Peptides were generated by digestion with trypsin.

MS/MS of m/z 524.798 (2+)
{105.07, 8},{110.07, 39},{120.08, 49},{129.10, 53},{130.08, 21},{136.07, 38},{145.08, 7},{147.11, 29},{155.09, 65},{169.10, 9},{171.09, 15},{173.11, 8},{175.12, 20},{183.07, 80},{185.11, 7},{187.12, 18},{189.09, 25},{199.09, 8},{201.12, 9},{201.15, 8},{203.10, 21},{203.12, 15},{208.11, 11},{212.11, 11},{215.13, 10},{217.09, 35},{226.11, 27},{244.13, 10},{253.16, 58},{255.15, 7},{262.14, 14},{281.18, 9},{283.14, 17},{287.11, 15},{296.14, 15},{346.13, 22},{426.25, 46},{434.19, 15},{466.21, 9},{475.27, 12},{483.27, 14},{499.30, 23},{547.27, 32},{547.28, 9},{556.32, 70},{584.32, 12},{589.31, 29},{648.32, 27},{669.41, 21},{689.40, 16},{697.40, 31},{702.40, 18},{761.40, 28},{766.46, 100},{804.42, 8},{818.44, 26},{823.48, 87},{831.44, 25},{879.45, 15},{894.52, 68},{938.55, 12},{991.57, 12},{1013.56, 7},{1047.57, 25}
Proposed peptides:
  GPAGPIGPVGAR [99%]
Elemental formula: C46H77N15O13 | Calculated monoisotopic mass: 1047.5825 Da | Matched intensity: 28% | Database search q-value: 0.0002 | Peptide ends: one end was not made by the enzyme | Order not fixed by the main ion series: P8-A11
Peak assignments:
ion	m/z
y1	175.12
y5	499.30
y6	556.32
y7	669.41
y8	766.46
y9	823.48
y10	894.52
y11	991.57
b4	283.14
b3-H2O	208.11
b6-H2O	475.27
a4	255.15